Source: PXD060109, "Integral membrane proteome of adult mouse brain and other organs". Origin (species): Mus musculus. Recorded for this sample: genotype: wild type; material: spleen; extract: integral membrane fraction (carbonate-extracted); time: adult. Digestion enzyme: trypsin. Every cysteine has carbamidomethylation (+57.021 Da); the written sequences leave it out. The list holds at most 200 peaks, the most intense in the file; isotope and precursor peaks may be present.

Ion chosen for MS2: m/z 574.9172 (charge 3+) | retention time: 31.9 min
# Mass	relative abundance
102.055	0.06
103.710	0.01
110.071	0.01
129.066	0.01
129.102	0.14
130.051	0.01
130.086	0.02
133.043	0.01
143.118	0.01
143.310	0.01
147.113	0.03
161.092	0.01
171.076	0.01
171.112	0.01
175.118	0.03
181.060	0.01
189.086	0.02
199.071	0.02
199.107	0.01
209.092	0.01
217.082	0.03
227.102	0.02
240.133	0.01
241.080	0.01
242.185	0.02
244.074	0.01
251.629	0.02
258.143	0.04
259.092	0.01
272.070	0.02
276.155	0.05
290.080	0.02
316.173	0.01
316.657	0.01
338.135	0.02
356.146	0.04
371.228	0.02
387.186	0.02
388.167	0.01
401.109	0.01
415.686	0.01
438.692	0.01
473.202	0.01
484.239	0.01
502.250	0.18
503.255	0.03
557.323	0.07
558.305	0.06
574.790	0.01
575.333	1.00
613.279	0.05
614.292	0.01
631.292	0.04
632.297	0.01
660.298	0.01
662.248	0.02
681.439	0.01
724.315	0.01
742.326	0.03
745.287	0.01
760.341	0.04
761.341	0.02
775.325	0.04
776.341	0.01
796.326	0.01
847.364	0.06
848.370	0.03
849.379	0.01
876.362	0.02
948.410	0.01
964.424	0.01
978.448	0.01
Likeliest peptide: LKECEDTSEEPEEK, very strong, 99%
PTMs: only the fixed ones | Chemical formula: C69H111N17O32S | Backbone bonds with an ion: 10 of 13 | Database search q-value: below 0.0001 | From protein: Large neutral amino acids transporter small subunit 4 (Slc43a2, Q8CGA3) | Residues: 389-402 | Protein's organism: Mus musculus
Peak identities:
imm. E	102.055
y1-H2O	129.102
y1-NH3	130.086
imm. C(cam)	133.043
y1	147.113
TS-CO internal	161.092
TS-H2O internal	171.076
TS internal	189.086
DT-H2O internal	199.071
EP-CO internal	199.107
EP-H2O internal	209.092
DT internal	217.082
EP internal	227.102
EE-H2O internal	241.080
b2	242.185
y4²⁺	251.629
y2-H2O	258.143
EE internal	259.092
EC-H2O internal	272.070
y2	276.155
EC internal	290.080
EEP-H2O internal	338.135
EEP internal	356.146
b3	371.228
y3-H2O	387.186
b6²⁺	388.167
b7²⁺	438.692
b8-H2O²⁺	473.202
y4-H2O	484.239
y4	502.250
y4 13C	503.255
y5-H2O	613.279
y5	631.292
y5 13C	632.297
b5	660.298
y6-H2O	742.326
y6	760.341
y6 13C	761.341
b6	775.325
y13-H2O²⁺	796.326
y7	847.364
y7 13C	848.370
y7 13C2	849.379
b7	876.362
y8	948.410